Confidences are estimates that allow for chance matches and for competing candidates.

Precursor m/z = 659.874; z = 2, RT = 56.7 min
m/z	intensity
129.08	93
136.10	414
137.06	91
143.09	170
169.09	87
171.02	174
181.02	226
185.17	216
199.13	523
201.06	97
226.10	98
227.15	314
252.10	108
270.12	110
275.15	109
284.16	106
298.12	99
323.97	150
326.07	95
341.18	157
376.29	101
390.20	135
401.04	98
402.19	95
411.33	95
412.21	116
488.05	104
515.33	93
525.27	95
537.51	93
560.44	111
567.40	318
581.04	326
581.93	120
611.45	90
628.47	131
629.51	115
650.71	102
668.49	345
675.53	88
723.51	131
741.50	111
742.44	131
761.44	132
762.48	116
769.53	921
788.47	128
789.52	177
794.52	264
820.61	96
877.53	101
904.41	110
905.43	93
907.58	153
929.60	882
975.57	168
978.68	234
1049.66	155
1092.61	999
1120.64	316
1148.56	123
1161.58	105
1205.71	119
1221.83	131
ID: LLYC[Carbamidomethyl]TTGVLLR[Label:13C(6)15N(4)]
Assignment confidence: 0.99
Modified residues: carbamidomethylation on C4 and a heavy SILAC label on R11; Monoisotopic mass: 1317.7354 Da; Backbone bonds with an ion: 9 of 10; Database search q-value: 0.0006; Measured neutral mass: 1317.733 Da; Order not shown by the fragments: G7-V8
Interpreted peaks:
| m/z | ion |
|---|---|
| 136.10 | imm Y |
| 185.17 | y1 |
| 199.13 | a2 |
| 227.15 | b2 |
| 298.12 | y2 |
| 390.20 | b3 |
| 411.33 | y3 |
| 567.40 | y5 |
| 668.49 | y6 |
| 769.53 | y7 |
| 929.60 | y8 |
| 1092.61 | y9 |
| 1205.71 | y10 |

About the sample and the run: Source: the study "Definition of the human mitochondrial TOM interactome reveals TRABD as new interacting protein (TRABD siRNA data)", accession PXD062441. In terms of species, the sample is from Homo sapiens. Experimental condition: strain: HEK293 Flp-In T-REx; material: whole cell lysate; medium: SILAC DMEM high glucose with 10% dialyzed FBS; time: 72 h after siRNA transfection; silac mix: TRABD siRNA versus non-targeting siRNA. Digestion enzyme: trypsin. Acquired on Orbitrap Ascend with HCD. Fragment masses are of low resolution, good to about 0.5 m/z.